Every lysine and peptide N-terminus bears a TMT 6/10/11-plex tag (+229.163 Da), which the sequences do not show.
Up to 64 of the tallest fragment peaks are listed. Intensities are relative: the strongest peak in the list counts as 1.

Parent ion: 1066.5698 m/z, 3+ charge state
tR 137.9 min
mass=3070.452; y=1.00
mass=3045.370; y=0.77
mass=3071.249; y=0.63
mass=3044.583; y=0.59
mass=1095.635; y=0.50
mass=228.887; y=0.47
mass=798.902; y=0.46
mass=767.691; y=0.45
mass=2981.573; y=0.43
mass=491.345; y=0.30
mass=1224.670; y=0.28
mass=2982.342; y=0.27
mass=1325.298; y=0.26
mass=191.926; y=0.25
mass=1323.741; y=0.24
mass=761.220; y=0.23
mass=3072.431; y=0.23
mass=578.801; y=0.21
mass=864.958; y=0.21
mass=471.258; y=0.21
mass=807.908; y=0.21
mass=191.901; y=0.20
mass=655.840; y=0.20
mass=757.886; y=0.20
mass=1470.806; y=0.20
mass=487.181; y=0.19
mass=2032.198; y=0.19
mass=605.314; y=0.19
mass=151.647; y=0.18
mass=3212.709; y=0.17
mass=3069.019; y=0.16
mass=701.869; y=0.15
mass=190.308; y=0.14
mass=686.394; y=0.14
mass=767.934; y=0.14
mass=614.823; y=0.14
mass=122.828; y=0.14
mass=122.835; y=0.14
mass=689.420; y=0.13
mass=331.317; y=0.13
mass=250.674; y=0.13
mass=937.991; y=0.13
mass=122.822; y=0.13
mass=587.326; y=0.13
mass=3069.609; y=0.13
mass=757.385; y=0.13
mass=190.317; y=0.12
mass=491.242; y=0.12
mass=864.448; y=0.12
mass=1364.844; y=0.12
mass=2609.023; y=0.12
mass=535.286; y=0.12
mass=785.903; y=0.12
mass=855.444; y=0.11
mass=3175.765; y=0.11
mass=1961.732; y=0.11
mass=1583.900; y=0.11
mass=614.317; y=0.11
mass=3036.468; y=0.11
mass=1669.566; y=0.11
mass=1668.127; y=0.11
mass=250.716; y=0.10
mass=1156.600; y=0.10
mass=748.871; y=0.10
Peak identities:
471.26: b7^2
535.29: b8^2
578.80: b9^2
587.33: y5
605.31: b10-H2O^2
614.32: b10^2
614.82: b10^2 iso1
655.84: b11-H2O^2
686.39: y6
689.42: b5
748.87: b13-NH3^2
757.39: b13^2
757.89: b13^2 iso1
798.90: b14-H2O^2
807.91: b14^2
855.44: b15-H2O^2
864.45: b15^2
937.99: b16^2
1095.64: y10
1156.60: b9
1224.67: y11
1323.74: y12
1470.81: y13
1583.90: y14
Best candidate: FGGVVHDQSATGQTLFVEPQAIVALNNR 0.90
PTMs: only the fixed ones
Chemical formula: C139[13C]4H226N39[15N]O43
Precursor error: +1.4 ppm
Cleavages seen: 13 of 27
Protein: Endonuclease MutS2 (mutS2, A0AB74IGG7)
Position in protein: 207-234
Protein's organism: Lacticaseibacillus rhamnosus
Precursor neutral mass: 3196.688 Da
Stretches of unproven order: F1-V5, H6-D7, T11-Q13, P19-I22, A24-R28

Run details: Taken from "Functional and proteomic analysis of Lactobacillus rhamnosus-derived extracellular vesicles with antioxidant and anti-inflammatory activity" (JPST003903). Taxon: Lacticaseibacillus rhamnosus. Conditions of this sample: strain: BS-Pro-8 (KCTC 15876BP); material: bacterial vesicles (extracellular vesicles and cell-derived vesicles, pooled); method: TMT 6-plex, nano-LC C18, Orbitrap Exploris 480; tmt channels: extracellular vesicles and cell-derived vesicles. Digestion protease: trypsin. Tandem mass spectra were obtained by HCD.